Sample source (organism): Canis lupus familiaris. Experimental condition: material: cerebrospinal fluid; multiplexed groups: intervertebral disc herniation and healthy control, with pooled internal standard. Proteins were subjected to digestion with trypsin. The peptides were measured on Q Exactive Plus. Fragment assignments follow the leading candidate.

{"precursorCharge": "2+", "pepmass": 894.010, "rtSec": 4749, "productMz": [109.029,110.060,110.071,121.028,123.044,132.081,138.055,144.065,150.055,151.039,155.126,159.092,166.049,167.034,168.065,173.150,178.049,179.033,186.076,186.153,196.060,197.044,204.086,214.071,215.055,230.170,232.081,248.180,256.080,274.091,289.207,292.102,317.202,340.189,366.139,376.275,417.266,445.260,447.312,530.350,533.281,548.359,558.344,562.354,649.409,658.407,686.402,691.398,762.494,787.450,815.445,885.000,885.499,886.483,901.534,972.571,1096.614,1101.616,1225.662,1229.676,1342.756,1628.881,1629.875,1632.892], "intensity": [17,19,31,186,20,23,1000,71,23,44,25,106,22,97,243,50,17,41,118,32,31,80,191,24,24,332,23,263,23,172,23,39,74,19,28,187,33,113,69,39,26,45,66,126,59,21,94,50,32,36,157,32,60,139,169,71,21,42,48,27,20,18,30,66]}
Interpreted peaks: 159.092 = imm. W | 230.170 = whole tag | 289.207 = a1 | 317.202 = b1 | 340.189 = int PLE | 376.275 = y1 | 417.266 = a2 | 445.260 = b2 | 530.350 = a3 | 558.344 = b3 | 562.354 = y2 | 658.407 = a4 | 686.402 = b4 | 691.398 = y3 | 787.450 = y4-NH3 | 815.445 = b5 | 885.000 = prec-H2O²⁺ | 885.499 = prec-NH3²⁺ | 886.483 = b6 | 901.534 = y5 | 972.571 = y6 | 1096.614 = b8 | 1101.616 = y7 | 1225.662 = b9 | 1229.676 = y8 | 1342.756 = y9
Match: (tmt)-SQLQEAPLEWK(tmt) (99%)
Mods: a TMT 6/10/11-plex tag on the N-terminus and a TMT 6/10/11-plex tag on K11; Elemental formula: C76[13C]8H133N17[15N]2O23; Backbone bonds with an ion: 9 of 10; Precursor neutral mass: 1786.005 Da